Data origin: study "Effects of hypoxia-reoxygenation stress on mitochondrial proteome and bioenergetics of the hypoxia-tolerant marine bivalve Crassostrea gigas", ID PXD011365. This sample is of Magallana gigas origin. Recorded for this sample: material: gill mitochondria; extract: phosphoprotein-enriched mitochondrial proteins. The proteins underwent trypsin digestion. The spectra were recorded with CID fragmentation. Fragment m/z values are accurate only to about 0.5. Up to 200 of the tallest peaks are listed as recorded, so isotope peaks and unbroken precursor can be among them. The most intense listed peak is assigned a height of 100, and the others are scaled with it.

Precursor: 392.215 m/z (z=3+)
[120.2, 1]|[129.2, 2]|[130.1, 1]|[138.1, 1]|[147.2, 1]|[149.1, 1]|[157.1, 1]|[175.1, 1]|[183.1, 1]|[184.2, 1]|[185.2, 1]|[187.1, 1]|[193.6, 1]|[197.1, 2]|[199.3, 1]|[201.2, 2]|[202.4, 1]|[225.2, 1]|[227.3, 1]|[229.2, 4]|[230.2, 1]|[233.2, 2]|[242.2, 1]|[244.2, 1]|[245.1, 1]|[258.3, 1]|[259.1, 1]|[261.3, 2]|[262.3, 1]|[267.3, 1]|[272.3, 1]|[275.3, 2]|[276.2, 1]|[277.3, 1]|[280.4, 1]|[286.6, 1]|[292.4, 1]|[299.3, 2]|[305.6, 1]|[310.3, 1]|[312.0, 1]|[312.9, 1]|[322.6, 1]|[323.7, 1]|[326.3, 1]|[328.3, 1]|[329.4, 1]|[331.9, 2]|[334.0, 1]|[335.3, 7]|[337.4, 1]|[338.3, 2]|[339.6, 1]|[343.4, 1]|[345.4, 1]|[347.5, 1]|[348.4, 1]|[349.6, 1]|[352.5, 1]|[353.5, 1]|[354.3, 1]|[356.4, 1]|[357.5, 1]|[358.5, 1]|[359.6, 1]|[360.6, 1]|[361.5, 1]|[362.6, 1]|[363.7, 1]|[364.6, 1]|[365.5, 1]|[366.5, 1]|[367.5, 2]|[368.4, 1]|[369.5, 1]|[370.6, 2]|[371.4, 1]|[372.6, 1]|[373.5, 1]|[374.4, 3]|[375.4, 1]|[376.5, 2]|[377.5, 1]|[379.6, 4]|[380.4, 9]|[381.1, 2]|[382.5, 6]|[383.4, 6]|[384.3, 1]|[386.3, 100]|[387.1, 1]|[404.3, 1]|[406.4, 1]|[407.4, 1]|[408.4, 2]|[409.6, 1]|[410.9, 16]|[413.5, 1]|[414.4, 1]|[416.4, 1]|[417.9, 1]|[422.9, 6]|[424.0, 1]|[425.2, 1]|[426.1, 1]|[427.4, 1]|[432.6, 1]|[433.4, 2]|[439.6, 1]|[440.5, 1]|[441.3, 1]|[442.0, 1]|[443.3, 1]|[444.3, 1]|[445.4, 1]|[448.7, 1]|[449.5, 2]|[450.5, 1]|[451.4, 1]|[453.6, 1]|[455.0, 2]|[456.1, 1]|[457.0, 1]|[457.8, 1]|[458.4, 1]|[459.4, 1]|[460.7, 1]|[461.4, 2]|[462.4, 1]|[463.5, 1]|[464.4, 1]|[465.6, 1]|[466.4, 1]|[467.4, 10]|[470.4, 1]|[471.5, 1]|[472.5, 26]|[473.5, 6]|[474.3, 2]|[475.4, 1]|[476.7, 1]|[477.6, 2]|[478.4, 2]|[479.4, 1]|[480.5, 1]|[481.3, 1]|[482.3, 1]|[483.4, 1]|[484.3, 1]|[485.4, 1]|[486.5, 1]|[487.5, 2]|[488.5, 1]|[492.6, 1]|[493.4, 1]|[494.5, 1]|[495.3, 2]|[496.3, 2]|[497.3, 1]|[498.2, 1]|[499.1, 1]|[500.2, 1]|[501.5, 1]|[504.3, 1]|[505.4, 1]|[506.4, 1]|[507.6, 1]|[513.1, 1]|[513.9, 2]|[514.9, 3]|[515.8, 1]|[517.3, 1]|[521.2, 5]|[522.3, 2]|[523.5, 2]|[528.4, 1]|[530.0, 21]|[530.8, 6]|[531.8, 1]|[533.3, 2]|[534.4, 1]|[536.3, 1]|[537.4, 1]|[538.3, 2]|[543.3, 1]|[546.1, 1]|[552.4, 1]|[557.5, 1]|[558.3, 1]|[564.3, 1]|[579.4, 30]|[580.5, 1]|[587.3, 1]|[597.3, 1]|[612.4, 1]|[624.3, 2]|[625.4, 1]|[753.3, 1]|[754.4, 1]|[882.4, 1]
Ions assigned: 275.3 -> y2 +KK | 367.5 -> y6++ | 410.9 -> y7++ +S | 467.4 -> y8++ +I | 338.3 -> b3-NH3 | 495.3 -> b5-H2O
Candidates:
  QLISAEEEKK (99%)
Elemental formula: C50H87N13O19; Explained intensity: 8%; Bonds covered: 4 of 9; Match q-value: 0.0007